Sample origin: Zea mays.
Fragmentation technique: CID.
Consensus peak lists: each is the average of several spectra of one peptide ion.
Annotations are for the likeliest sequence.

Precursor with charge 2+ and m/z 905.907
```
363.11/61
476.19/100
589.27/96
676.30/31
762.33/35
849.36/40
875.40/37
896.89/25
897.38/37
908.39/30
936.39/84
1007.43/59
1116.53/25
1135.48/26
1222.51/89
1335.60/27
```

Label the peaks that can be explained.
363.11,b3
476.19,b4
589.27,b5
676.30,b6
762.33,y6
849.36,y7
875.40,b8
896.89,precursor-H2O^2
897.38,precursor-NH3^2
936.39,y8
1007.43,y9
1135.48,y10
1222.51,y11
1335.60,y12

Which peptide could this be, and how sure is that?
C[Carbamidomethyl]MALISQASSTEDQNR
Probability: 0.99

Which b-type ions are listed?
b3, b4, b5, b6 and b8.

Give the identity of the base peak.
m/z 476.19 is identified as b4, representing the first 4 residues (CMAL), charge 1+.